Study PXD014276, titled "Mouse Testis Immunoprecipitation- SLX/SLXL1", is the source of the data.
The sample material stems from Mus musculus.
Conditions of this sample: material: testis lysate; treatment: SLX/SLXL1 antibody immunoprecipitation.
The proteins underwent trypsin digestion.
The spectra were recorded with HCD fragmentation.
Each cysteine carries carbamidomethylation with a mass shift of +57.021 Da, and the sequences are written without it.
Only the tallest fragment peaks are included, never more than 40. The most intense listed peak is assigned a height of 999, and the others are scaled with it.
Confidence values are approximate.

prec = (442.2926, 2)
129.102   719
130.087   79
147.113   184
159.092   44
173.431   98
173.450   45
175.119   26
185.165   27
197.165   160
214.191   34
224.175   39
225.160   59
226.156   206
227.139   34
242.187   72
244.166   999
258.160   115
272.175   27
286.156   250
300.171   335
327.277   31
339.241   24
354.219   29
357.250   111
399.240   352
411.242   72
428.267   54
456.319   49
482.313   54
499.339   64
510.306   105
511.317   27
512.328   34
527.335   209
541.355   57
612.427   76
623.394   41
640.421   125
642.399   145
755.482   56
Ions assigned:
y1	147.113
y2	244.166
y3	357.250
y4	456.319
y5	642.399
y6	755.482
b2	242.187
b3	428.267
b4	527.335
b5	640.421
y1-H2O	129.102
y1-NH3	130.087
y2-H2O	226.156
y2-NH3	227.139
y3-H2O	339.241
b2-H2O	224.175
b2-NH3	225.160
b3-NH3	411.242
b4-NH3	510.306
b5-NH3	623.394
a2	214.191
a4	499.339
a5	612.427
WV-CO internal	258.160
LW-CO internal	272.175
WV internal	286.156
LW internal	300.171
LWV internal	399.240
LWVI internal	512.328
immonium W	159.092
Best match: KLWVIPK
How sure: 99%
Modified residues: none | Chemical formula: C45H74N10O8 | Mass error: +1.7 ppm | Matched intensity: 89% | Bond coverage: 6 of 6 | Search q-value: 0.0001